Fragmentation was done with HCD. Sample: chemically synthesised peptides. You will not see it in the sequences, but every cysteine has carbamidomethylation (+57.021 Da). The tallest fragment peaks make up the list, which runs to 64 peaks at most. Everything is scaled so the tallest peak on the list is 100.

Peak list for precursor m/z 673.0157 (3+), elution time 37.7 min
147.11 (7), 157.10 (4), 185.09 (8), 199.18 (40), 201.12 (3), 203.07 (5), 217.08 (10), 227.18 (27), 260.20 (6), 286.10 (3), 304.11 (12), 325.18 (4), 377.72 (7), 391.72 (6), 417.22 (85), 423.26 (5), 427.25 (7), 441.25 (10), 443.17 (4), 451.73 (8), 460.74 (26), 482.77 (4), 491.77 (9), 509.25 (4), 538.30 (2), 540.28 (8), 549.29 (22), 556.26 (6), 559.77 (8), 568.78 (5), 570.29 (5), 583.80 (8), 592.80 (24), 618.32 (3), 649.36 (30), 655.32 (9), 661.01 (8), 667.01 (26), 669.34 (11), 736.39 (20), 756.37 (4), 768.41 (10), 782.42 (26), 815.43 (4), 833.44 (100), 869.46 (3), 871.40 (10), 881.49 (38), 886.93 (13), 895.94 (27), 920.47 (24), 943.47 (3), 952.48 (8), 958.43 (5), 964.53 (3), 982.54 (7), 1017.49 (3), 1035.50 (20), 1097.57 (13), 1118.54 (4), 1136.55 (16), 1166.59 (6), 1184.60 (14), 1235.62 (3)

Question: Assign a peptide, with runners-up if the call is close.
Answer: ILSSHMLVTDSPSPEYLK, 99%

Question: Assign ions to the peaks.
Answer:
| m/z | ion |
|---|---|
| 833.44 | y7 |
| 417.22 | y7++ |
| 199.18 | a2 |
| 881.49 | b8 |
| 649.36 | y5 |
| 895.94 | y16++ |
| 227.18 | b2 |
| 667.01 | prec-H2O+++ |
| 782.42 | b7 |
| 460.74 | y8++ |
| 920.47 | y8 |
| 592.80 | b11++ |
| 549.29 | b10++ |
| 1035.50 | y9 |
| 736.39 | y6 |
| 1136.55 | y10 |
| 1184.60 | b11 |
| 886.93 | y16-H2O++ |
| 1097.57 | b10 |
| 304.11 | int. TDS |
| 669.34 | b6 |
| 441.25 | b8++ |
| 217.08 | int. TD |
| 491.77 | b9++ |
| 185.09 | int. SP |
| 583.80 | b11-H2O++ |
| 559.77 | y10-H2O++ |
| 451.73 | y8-H2O++ |
| 540.28 | b10-H2O++ |
| 952.48 | y17++ |
| 147.11 | y1 |
| 982.54 | b9 |
| 1166.59 | b11-H2O |
| 391.72 | b7++ |
| 260.20 | y2 |
| 568.78 | y10++ |
| 203.07 | int. DS |
| 423.26 | y3 |
| 325.18 | y5++ |
| 482.77 | b9-H2O++ |
| 509.25 | y9-H2O++ |
| 815.43 | y7-H2O |
| 1118.54 | y10-H2O |
| 157.10 | int. SP-CO |
| 443.17 | int. SSHM |
| 964.53 | b9-H2O |
| 943.47 | y17-H2O++ |
| 1235.62 | y11 |
| 286.10 | int. TDS-H2O |
| 201.12 | int. LS |
| 1017.49 | y9-H2O |
| 538.30 | b5 |

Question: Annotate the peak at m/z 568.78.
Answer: At m/z 568.78: y10++, corresponding to the last 10 residues (TDSPSPEYLK), charge 2+.